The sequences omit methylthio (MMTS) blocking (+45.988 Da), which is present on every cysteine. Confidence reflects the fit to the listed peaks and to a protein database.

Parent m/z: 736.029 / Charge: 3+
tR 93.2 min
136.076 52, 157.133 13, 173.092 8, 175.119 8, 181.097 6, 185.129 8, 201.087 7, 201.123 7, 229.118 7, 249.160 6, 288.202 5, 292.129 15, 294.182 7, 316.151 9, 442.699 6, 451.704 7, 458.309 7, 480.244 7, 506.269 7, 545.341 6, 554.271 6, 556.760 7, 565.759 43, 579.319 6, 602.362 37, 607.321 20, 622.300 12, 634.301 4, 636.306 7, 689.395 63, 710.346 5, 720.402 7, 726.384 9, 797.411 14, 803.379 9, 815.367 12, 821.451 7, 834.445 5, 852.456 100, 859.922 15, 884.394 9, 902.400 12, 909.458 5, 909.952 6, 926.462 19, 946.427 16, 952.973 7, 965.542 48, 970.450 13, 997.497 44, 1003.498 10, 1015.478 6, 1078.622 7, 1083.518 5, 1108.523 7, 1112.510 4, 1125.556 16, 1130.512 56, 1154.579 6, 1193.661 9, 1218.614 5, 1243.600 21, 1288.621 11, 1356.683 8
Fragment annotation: 173.092 a2, 175.119 y1, 201.087 b2, 506.269 y4, 607.321 y5, 710.346 y12++, 720.402 y6, 803.379 y14++, 821.451 y7, 859.922 y15++, 909.458 y16++, 909.952 y16++ isotope, 952.973 y17++, 970.450 y8, 1003.498 y18++, 1154.579 y10, 1218.614 b12-H2O
Suggested sequence: EATSVLGEHQALCTITSFPR
Estimated probability: 0.99
Modified residues: only the fixed ones; Chemical formula: C94H152N26O31S2; Calculated mass: 2205.0558 Da; Share of listed intensity explained: 15%; Backbone bonds with an ion: 13 of 19; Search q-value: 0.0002; Protein: Glutamate--cysteine ligase catalytic subunit (Gclc, P19468); Taxon: Rattus norvegicus; Order not shown by the fragments: E1-A2, G7-E8, H9-Q10, A11-L12, S17-P19
Another precursor seems to contribute: ALYQAEAFVADFK (2+, m/z 736.88): 185.129 b2, 294.182 y2, 480.244 y4, 726.384 y6, 926.462 y8, 997.497 y9, 1125.556 y10, 1288.621 y11

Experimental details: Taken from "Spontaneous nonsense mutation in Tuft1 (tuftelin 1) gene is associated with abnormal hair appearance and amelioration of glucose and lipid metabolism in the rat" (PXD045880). The sample comes from Rattus norvegicus. Conditions of this sample: strain: BXH6 recombinant inbred; material: liver; genotype: Tuft1 nonsense mutant. Digestion of the proteins employed trypsin. Which instrument and fragmentation? Orbitrap Exploris 480 and HCD.